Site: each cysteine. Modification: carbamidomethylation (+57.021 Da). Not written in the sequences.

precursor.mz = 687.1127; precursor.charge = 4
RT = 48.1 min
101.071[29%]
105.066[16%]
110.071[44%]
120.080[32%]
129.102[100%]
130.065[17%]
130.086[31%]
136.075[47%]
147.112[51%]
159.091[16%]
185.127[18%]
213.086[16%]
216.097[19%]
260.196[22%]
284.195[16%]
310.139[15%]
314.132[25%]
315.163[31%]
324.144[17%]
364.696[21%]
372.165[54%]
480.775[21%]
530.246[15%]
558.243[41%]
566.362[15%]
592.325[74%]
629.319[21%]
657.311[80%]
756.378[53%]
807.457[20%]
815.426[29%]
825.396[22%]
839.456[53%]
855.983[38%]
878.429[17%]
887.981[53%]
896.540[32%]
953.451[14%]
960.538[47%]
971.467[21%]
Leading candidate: YAHWVVSQPPDTYLKPLM[+15.9949]TELLK
Est. probability: 0.90
Formula: C129H197N29O35S; Matched intensity: 86%; Cleavages seen: 9 of 22; Protein: Transportin-1 (TNPO1, Q92973); Taxon: Homo sapiens; Observed mass: 2744.422 Da; Residues whose order the peaks leave open: Y1-H3, S7-Q8, P10-K15, P16-L21
Peak annotations: 101.07 is imm. Q, 110.07 is imm. H, 129.10 is y1-H2O, 130.09 is y1-NH3, 136.08 is imm. Y, 147.11 is y1, 159.09 is imm. W, 213.09 is PD internal, 216.10 is SQ internal, 260.20 is y2, 310.14 is PPD internal, 314.13 is PDT internal, 315.16 is VSQ internal, 324.14 is HW internal, 372.17 is b3, 480.78 is y8^2, 530.25 is a4, 558.24 is b4, 592.33 is y15^3, 629.32 is a5, 657.31 is b5, 756.38 is b6, 807.46 is y14-CH4SO^2, 825.40 is b7-H2O, 839.46 is y14^2, 855.98 is y15-CH4SO^2, 887.98 is y15^2, 896.54 is y8-CH4SO, 953.45 is b8-H2O, 960.54 is y8, 971.47 is b8

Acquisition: The sample comes from Homo sapiens. The study examines how TMEM216 restrains breast cancer lung metastasis through IGF1R-IRS4 signaling. To find TMEM216-associated proteins, Flag-tagged TMEM216 was expressed in 293FT cells, affinity-purified, and the eluate was resolved by SDS-PAGE and analyzed by mass spectrometry. Only a single run is deposited. Protease for the digest: trypsin. Instrument: Q Exactive, HCD.